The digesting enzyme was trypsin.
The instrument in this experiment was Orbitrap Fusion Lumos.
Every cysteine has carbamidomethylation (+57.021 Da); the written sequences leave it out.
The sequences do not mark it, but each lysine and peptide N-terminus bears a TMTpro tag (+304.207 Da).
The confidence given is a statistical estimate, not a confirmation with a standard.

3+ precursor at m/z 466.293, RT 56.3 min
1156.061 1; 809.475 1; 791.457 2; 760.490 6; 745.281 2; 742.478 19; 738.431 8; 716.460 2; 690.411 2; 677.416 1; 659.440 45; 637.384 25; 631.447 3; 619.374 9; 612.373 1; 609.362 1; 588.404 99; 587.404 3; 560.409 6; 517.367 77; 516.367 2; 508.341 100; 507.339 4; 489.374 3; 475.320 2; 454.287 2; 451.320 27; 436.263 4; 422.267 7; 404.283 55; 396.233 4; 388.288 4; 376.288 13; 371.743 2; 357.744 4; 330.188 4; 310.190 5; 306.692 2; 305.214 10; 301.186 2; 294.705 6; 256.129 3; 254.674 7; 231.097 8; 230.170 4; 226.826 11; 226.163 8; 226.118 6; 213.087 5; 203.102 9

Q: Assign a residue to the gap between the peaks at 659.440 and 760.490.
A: That is a gap of 101.050, so it matches threonine (T) (residue mass 101.048).

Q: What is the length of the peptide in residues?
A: 8 residues long.

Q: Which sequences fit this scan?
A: VLAATEGK (0.99)

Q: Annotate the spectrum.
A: 451.32 (y1+), 226.16 (y1++), 508.34 (y2+), 254.67 (y2++), 637.38 (y3+), 738.43 (y4+), 809.48 (y5+), 404.28 (b1+), 517.37 (b2+), 588.40 (b3+), 659.44 (b4+), 760.49 (b5+), 619.37 (y3-H2O+), 310.19 (y3-H2O++), 791.46 (y5-H2O+), 396.23 (y5-H2O++), 742.48 (b5-H2O+), 376.29 (a1+), 489.37 (a2+), 560.41 (a3+), 631.45 (a4+), 203.10 (internal TE-CO), 213.09 (internal TE-H2O), 231.10 (internal TE), 305.21 (cleaved tag)